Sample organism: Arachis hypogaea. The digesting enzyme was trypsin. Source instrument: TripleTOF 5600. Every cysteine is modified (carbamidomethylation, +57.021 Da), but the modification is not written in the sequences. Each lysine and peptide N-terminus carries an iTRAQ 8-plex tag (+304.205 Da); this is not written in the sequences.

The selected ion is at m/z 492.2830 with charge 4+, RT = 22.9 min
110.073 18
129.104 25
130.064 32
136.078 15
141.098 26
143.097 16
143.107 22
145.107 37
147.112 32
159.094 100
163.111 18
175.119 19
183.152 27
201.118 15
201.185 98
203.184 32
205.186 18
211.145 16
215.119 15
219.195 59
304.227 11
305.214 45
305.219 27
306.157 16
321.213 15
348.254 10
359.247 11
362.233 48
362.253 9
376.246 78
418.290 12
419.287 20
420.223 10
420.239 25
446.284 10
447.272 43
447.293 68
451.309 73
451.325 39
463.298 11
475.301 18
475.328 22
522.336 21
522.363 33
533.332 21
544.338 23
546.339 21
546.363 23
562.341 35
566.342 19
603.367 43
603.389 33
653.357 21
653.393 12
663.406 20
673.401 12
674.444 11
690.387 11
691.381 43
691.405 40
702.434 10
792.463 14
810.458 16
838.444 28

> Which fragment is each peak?
159.09 is Imm-W, 305.21 is tag ion, 348.25 is a1, 376.25 is b1, 419.29 is a2, 420.24 is y4^2, 447.29 is b2, 451.33 is y1, 546.36 is b3, 566.34 is y2, 603.37 is b4, 702.43 is b5

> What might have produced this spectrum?
AAVGVQPLSWSDK (very high)